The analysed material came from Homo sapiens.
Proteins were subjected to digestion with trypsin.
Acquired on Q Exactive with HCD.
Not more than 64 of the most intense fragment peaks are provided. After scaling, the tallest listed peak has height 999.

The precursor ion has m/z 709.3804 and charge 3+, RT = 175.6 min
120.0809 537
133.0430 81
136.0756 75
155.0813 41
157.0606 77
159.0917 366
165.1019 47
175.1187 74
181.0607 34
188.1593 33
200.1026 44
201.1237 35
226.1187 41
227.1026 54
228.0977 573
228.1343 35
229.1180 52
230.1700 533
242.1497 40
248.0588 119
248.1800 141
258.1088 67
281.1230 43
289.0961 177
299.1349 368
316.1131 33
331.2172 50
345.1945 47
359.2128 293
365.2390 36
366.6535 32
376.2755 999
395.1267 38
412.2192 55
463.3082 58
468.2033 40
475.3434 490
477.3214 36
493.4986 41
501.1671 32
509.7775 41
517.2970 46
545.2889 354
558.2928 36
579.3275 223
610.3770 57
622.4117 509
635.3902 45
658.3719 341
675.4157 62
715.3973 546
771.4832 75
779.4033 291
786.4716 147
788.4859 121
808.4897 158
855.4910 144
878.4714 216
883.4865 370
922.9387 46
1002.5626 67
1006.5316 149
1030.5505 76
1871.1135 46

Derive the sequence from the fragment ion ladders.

Since the precursor at m/z 709.3804 has charge 3+, its neutral mass is 2125.119 Da.

y series (read from the C-terminus; start 19.018, water plus a proton):
y1 376.2755: +357.2577 = K(+229.16)
y2 475.3434: +99.0679 = V
y3 622.4117: +147.0683 = F
y4 808.4897: +186.0780 = W
The gap from the last y ion to the whole peptide (MH+) is 1317.64, which corresponds to residues not identified by this step

b-ion ladder, read starting at the N-terminus, from a single proton (1.007):
b1 359.2128: +358.2055 = E with the terminal +229.16
b2 545.2889: +186.0761 = W
b3 658.3719: +113.0830 = L/I
b4 715.3973: +57.0254 = G
b6 883.4865: +168.0892 = a gap that may be A + P (this step gives no order)
b7 1030.5505: +147.0640 = F

From b 1030.5505, y 808.4897 and the neutral mass: 288.09 = a gap that may be C(+57.02) + Q (this step gives no order)

Result: (tmt)-EWLG<168.0892>F<288.09>WFVK(tmt), incomplete where a mass is shown. Read L as L or I.

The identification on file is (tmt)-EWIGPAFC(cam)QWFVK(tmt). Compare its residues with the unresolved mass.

- PA: calculated 168.090, observed 168.0892
- C(cam)Q: calculated 288.089, observed 288.09
Peptide mass: 2125.122 Da (calculated).

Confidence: 0.99
Matched peaks:
120.0809 imm F
133.0430 imm C(cam)
155.0813 int. GP
159.0917 imm W
226.1187 int. GPA
230.1700 whole tag
289.0961 int. C(cam)Q
331.2172 a1
359.2128 b1
376.2755 y1
475.3434 y2
517.2970 a2
545.2889 b2
622.4117 y3
658.3719 b3
715.3973 b4
808.4897 y4
855.4910 a6
883.4865 b6
1002.5626 a7
1030.5505 b7